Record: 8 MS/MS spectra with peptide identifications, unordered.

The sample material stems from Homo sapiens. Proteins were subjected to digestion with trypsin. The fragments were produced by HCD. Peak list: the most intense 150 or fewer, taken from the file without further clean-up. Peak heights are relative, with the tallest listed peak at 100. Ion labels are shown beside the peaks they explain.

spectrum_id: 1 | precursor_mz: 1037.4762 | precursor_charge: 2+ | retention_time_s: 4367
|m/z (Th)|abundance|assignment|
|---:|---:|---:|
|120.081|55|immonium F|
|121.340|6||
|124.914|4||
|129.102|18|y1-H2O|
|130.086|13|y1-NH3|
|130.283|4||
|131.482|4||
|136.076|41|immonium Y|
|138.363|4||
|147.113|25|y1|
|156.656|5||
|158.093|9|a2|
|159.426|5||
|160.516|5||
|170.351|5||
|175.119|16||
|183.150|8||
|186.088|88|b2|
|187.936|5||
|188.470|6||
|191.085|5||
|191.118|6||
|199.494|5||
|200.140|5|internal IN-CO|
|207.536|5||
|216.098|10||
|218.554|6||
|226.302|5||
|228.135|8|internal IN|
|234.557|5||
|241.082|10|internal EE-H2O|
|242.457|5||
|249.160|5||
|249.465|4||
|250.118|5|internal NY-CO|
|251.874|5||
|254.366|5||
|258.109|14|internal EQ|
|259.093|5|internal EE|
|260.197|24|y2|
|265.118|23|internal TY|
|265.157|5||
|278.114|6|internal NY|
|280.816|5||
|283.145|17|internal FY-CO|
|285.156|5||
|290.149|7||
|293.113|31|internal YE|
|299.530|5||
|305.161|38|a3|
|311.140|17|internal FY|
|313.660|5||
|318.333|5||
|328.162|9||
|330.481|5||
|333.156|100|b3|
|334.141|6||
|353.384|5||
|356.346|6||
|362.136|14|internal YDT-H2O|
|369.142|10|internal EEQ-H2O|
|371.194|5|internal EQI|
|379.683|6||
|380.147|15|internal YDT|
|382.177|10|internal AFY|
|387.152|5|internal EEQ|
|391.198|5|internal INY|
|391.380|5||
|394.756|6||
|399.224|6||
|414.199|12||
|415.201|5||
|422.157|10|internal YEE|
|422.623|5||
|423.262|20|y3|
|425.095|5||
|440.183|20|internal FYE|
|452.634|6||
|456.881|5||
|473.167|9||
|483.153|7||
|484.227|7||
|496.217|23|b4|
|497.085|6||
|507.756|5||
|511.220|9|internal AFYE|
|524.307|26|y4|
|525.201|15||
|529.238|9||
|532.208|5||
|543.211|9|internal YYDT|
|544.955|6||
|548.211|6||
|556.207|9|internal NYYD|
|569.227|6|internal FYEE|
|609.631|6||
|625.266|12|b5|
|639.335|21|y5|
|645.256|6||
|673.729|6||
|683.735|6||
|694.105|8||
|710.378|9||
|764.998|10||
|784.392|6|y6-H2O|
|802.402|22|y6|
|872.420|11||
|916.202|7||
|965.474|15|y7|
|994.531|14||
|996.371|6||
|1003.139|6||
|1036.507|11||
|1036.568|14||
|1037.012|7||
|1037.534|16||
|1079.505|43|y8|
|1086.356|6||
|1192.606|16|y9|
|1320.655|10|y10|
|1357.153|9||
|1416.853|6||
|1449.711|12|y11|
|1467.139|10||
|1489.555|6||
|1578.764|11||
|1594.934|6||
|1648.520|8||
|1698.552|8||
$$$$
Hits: {"[Carbamyl]-AAFYEEQINYYDTYIK": 0.99}
Error: +0.5 ppm

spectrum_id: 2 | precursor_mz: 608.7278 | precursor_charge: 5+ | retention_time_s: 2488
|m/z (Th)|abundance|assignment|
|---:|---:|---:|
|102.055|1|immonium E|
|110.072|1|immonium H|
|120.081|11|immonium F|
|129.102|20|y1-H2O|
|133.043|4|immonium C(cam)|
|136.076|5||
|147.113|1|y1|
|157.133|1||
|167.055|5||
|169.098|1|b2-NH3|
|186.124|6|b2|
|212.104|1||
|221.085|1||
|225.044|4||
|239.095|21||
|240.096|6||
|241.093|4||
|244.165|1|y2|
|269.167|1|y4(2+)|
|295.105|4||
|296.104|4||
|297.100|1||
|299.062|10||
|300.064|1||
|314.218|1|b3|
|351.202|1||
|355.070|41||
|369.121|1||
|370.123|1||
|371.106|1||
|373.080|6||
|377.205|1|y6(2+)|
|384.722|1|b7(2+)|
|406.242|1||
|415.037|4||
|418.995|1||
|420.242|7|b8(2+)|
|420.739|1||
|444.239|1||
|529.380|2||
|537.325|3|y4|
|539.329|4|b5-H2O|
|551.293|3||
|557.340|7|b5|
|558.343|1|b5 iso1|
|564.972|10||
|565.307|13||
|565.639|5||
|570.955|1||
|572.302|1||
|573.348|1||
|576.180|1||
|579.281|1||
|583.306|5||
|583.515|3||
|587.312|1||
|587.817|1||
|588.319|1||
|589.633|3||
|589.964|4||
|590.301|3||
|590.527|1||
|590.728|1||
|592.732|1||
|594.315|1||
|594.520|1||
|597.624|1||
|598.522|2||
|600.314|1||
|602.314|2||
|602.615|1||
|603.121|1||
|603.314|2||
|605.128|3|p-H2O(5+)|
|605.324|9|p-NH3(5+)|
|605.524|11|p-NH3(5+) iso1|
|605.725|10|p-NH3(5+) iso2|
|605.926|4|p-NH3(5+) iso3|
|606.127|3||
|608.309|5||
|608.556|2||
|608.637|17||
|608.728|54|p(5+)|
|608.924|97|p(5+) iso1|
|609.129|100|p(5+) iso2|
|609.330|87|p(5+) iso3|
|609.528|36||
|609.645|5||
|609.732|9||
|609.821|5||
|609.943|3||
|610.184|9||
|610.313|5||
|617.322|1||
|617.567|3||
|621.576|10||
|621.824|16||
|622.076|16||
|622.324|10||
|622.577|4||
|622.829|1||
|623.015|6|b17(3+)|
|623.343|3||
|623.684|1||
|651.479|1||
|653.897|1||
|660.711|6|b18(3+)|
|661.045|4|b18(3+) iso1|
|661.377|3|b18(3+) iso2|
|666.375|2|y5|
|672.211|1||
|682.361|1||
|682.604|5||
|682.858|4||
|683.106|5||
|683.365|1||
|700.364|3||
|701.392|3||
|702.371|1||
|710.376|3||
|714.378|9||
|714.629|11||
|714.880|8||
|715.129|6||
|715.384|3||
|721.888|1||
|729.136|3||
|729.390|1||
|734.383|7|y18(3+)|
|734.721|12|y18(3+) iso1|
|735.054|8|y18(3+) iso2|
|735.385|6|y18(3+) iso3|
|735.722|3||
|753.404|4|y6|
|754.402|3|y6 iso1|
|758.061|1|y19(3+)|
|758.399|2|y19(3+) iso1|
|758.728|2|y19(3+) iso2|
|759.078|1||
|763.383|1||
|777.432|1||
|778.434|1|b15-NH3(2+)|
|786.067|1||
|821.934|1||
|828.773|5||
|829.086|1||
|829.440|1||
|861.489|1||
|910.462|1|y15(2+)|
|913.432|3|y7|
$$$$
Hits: {"GKKKDPNAPKRPPSAFFLFC[Carbamidomethyl]SEHRPK": 0.99}
Error: +0.0 ppm

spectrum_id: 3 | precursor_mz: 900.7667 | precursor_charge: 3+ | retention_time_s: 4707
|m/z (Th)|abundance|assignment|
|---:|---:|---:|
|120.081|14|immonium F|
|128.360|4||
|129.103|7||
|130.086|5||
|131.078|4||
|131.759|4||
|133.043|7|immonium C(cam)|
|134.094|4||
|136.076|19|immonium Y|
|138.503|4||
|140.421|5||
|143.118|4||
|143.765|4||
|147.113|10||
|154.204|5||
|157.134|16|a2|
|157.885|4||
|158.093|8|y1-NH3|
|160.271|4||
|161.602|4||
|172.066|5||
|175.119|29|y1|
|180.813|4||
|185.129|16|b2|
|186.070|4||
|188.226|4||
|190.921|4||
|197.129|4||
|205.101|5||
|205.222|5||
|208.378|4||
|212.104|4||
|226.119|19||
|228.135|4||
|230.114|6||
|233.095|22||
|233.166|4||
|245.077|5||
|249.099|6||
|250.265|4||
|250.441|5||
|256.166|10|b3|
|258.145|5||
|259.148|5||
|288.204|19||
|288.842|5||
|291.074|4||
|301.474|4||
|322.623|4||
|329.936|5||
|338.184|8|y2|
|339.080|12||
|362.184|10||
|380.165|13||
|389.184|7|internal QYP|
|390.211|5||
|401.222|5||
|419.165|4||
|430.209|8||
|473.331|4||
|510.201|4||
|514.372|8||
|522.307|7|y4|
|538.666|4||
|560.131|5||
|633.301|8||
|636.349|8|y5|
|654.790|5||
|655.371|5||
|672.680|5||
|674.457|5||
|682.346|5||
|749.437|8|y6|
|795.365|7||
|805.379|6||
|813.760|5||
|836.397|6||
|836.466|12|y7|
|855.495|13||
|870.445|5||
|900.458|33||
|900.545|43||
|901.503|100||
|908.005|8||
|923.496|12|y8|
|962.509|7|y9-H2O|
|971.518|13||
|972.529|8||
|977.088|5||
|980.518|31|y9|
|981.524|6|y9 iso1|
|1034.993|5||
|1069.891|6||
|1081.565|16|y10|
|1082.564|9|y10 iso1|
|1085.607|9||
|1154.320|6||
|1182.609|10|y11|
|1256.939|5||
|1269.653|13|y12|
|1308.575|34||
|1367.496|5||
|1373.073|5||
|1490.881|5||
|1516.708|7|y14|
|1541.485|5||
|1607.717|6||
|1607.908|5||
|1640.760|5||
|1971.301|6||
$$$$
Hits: {"AIAFTQYPQYSC[Carbamidomethyl]STTGSSLNAIYR at M+1": 0.90}

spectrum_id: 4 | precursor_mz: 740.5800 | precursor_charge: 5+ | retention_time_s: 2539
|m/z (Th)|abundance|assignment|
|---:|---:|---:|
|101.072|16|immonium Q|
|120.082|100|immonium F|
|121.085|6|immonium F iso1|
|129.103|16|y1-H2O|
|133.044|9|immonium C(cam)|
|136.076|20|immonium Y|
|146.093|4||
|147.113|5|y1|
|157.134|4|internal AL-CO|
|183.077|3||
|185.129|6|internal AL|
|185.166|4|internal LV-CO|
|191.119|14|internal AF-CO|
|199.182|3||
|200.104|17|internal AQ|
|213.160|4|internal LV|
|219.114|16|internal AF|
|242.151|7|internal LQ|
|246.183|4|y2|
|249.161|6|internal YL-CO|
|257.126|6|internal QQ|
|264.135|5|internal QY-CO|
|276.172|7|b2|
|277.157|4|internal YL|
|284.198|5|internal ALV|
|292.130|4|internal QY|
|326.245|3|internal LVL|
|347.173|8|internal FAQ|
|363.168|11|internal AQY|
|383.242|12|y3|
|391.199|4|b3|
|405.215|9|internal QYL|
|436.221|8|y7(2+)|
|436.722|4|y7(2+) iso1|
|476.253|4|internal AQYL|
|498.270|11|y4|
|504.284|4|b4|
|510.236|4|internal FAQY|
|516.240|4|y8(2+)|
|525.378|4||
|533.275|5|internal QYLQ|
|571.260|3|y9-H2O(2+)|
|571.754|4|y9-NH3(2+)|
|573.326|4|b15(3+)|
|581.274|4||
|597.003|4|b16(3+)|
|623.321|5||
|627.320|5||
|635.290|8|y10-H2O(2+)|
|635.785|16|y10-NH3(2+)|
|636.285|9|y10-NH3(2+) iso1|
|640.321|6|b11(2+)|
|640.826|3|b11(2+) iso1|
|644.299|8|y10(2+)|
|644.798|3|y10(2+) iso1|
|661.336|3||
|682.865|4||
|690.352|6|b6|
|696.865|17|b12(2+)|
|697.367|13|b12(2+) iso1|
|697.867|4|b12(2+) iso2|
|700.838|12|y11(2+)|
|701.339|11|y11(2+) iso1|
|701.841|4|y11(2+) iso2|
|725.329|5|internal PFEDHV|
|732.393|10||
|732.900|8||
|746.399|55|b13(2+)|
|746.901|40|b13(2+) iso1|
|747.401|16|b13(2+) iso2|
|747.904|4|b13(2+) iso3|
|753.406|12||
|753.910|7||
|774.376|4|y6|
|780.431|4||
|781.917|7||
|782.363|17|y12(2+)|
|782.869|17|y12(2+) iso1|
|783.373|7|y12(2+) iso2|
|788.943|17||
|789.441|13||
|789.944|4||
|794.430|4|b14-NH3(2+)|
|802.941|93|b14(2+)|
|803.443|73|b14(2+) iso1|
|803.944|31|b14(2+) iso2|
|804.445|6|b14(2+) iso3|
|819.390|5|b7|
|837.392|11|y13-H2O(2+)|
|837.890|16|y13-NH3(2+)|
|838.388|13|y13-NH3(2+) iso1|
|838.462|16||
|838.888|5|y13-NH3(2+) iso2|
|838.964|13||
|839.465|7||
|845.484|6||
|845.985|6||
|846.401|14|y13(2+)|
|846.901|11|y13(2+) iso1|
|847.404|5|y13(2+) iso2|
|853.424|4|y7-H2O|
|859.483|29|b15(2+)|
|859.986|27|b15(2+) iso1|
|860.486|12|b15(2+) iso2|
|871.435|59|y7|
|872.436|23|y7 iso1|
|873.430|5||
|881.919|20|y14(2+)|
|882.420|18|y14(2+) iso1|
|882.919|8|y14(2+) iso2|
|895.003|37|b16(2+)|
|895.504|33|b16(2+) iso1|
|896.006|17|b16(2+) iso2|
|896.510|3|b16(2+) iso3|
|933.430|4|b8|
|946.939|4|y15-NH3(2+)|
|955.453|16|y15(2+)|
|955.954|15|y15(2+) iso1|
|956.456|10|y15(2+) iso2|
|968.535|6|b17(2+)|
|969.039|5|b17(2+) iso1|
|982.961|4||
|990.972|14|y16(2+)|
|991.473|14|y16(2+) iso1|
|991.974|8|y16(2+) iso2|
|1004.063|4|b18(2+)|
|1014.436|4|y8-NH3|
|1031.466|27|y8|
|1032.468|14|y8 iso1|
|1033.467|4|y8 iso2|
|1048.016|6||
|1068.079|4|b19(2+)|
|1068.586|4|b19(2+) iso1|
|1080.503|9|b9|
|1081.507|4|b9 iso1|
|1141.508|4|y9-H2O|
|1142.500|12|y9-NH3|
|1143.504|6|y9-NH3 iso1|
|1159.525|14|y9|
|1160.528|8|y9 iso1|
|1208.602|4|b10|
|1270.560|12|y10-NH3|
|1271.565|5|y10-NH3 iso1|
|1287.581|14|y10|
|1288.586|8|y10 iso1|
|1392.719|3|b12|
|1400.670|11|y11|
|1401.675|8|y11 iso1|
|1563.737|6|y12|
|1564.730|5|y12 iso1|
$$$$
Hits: {"FKDLGEENFKALVLIAFAQYLQQC[Carbamidomethyl]PFEDHVK at M+1": 0.90}

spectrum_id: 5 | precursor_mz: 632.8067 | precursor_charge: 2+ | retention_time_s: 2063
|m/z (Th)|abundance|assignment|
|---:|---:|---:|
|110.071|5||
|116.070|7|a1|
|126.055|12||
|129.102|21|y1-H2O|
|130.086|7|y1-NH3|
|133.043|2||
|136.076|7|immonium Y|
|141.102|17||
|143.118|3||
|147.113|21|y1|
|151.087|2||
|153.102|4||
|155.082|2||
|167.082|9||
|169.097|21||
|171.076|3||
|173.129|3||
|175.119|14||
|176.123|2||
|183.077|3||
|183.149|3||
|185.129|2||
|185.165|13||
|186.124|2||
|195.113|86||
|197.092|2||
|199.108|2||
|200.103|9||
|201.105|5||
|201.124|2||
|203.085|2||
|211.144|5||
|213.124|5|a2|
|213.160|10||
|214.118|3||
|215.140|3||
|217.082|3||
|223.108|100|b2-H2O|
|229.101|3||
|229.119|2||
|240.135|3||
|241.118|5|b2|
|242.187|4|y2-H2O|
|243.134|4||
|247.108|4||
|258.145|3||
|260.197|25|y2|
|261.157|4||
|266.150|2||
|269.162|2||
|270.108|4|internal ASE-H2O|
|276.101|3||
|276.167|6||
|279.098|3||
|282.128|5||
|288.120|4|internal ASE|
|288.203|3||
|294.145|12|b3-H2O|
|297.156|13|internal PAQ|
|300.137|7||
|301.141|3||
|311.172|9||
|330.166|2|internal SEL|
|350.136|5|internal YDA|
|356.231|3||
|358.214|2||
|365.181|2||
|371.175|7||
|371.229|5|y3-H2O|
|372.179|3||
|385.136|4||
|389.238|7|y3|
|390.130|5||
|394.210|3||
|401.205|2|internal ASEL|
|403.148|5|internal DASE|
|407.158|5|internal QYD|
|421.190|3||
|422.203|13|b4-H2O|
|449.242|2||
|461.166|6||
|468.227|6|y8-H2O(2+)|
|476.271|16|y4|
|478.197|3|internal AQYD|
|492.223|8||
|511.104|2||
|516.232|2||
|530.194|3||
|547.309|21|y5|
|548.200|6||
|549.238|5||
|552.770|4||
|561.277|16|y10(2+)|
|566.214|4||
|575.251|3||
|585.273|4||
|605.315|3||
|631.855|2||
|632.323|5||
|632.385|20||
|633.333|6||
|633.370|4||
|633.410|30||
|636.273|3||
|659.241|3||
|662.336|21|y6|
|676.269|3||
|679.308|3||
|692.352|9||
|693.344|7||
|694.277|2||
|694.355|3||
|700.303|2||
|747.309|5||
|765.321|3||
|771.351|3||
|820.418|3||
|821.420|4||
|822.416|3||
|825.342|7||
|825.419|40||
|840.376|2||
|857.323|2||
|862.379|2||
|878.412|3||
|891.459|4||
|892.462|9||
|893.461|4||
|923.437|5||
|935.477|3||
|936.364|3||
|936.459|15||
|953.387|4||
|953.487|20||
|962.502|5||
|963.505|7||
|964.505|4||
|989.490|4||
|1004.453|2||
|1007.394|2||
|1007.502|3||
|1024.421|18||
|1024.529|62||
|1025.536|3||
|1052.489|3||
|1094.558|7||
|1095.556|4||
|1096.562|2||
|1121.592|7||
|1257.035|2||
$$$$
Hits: {"[Acetyl]-TPAQYDASELK": 0.99}
Error: +0.4 ppm

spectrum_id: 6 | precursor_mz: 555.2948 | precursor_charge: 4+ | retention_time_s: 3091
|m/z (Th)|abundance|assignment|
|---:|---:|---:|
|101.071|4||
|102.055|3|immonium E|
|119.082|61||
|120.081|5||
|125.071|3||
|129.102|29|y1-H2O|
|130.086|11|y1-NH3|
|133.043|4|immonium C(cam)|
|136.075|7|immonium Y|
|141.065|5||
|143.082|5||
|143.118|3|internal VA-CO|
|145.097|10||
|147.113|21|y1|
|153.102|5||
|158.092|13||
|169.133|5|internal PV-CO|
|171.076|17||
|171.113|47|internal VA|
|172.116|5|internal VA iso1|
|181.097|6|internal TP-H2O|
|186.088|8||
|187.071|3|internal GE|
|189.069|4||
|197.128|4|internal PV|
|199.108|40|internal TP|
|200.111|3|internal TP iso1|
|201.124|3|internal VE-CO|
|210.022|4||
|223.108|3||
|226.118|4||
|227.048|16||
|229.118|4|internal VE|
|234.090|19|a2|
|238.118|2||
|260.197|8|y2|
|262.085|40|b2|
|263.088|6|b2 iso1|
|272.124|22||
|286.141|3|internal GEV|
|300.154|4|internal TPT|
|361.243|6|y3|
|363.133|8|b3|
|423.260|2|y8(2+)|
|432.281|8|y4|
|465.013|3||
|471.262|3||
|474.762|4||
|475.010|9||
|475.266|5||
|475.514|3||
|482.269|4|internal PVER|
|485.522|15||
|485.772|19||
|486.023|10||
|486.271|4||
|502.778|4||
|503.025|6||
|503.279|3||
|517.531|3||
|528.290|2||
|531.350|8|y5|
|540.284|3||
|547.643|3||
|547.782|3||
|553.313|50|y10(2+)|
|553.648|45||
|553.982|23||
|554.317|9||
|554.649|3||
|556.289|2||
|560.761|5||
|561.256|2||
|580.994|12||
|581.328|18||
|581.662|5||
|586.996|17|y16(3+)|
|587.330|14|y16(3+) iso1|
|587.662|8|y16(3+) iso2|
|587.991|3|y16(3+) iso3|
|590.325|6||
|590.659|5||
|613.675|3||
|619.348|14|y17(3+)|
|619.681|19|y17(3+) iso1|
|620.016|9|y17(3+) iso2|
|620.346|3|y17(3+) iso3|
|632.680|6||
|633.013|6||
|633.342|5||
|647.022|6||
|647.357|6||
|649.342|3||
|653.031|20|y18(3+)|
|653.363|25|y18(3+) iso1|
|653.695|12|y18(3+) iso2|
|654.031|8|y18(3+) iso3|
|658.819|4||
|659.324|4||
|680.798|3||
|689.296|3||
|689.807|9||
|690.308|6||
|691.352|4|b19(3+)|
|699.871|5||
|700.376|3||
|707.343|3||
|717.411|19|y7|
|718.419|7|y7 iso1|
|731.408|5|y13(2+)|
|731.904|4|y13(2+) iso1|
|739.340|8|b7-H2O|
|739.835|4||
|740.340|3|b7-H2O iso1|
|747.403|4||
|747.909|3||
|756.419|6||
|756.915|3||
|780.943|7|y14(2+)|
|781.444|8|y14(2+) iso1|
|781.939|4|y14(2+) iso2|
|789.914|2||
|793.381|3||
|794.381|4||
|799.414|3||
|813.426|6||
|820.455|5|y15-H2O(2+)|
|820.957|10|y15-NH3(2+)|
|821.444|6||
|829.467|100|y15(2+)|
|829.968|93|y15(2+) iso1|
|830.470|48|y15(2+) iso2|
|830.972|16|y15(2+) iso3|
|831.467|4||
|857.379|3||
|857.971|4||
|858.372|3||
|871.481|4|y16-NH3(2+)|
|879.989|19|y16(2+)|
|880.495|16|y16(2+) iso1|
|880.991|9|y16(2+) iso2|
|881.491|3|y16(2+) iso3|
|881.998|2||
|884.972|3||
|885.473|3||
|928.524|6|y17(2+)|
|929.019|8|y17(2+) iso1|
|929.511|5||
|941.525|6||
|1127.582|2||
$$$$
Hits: {"TC[Carbamidomethyl]TPTPVERAPYKGEVATLK": 0.99}
Error: +1.7 ppm

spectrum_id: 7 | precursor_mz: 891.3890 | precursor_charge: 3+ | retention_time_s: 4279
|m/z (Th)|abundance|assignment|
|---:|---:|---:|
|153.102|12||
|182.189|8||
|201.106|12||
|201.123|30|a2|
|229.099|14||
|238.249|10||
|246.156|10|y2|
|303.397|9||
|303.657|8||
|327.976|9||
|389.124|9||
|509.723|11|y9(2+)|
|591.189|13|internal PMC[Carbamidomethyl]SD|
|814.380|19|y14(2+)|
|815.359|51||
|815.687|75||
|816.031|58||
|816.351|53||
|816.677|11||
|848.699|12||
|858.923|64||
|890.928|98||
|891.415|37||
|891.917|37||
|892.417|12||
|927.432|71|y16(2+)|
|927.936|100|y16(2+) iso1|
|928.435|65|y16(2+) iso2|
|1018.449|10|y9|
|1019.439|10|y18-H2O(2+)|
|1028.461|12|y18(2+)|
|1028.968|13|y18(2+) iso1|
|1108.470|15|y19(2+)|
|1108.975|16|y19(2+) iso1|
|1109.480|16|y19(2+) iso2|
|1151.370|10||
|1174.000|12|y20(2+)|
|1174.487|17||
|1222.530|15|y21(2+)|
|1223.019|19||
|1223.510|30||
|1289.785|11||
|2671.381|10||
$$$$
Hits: {"EVPMC[Carbamidomethyl]SDPEPRQEVPMC[Carbamidomethyl]TGPEAR": 0.90}
Error: -1.8 ppm

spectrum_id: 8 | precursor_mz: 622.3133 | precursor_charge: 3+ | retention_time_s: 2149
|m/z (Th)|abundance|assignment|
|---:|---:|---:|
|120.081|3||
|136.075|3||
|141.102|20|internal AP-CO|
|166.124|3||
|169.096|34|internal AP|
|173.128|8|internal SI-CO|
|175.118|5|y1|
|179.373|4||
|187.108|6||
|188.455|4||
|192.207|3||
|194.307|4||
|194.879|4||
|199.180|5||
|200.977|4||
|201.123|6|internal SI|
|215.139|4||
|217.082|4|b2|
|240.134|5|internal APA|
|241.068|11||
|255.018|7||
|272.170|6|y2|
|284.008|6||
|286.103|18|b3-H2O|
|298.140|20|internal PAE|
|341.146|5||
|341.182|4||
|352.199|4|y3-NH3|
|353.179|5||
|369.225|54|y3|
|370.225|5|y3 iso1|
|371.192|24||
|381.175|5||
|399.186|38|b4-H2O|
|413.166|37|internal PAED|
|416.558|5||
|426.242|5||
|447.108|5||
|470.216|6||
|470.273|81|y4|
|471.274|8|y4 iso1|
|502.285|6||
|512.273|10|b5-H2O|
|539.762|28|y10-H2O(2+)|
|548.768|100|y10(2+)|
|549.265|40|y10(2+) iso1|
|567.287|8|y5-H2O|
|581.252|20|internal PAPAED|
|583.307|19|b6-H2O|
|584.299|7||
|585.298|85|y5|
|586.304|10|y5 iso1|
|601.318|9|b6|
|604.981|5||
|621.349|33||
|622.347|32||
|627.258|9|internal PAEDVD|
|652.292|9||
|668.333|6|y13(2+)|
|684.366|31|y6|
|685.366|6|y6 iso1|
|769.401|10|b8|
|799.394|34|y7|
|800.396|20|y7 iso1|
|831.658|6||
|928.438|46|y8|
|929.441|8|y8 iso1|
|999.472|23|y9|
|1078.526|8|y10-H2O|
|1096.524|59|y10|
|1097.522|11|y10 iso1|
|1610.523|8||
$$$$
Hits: {"ESSIIAPAPAEDVDTPPR": 0.99}
Error: -1.8 ppm